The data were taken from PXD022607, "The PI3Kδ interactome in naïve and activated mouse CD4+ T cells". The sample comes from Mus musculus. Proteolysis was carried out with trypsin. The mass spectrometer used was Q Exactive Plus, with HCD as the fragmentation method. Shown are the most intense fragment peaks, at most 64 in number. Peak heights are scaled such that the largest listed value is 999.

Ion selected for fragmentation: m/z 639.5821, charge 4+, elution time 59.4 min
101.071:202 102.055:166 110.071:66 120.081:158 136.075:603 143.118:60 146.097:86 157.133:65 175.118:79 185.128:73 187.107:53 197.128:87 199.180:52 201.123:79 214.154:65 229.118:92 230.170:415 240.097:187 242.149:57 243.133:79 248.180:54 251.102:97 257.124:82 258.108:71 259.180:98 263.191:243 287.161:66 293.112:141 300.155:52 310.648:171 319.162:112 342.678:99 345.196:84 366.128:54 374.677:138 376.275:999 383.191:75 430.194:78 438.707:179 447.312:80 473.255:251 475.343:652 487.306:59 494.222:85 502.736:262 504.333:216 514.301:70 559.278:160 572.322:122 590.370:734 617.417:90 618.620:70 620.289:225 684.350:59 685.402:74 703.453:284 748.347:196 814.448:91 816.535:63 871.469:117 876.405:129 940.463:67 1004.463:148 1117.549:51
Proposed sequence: [+229.1629]-DQM[+15.9949]QQQLSDYEQLLDVK[+229.1629]
Conf.: confident
Mods: a TMT 6/10/11-plex tag on the N-terminus, oxidation on M3 and a TMT 6/10/11-plex tag on K17 | Theoretical neutral mass: 2554.2991 Da | Precursor mass error: +0.1 ppm | Matched intensity: 62% | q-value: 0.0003 | From protein: Lamin-B1 (Lmnb1, P14733) | Location: 352-368
Ion assignments: [(101.071, "imm Q"), (102.055, "imm E"), (136.075, "imm Y"), (201.123, "LS internal"), (214.154, "QL-28 internal"), (229.118, "LD internal"), (230.170, "tag ion"), (240.097, "EQ-18 internal"), (242.149, "QL internal"), (257.124, "QQ internal"), (258.108, "EQ internal"), (293.112, "YE internal"), (345.196, "b1"), (366.128, "SDY internal"), (376.275, "y1"), (473.255, "b2"), (475.343, "y2"), (590.370, "y3"), (620.289, "b3"), (684.350, "b4-64"), (703.453, "y4"), (748.347, "b4"), (816.535, "y5"), (876.405, "b5"), (940.463, "b6-64"), (1004.463, "b6"), (1117.549, "b7")]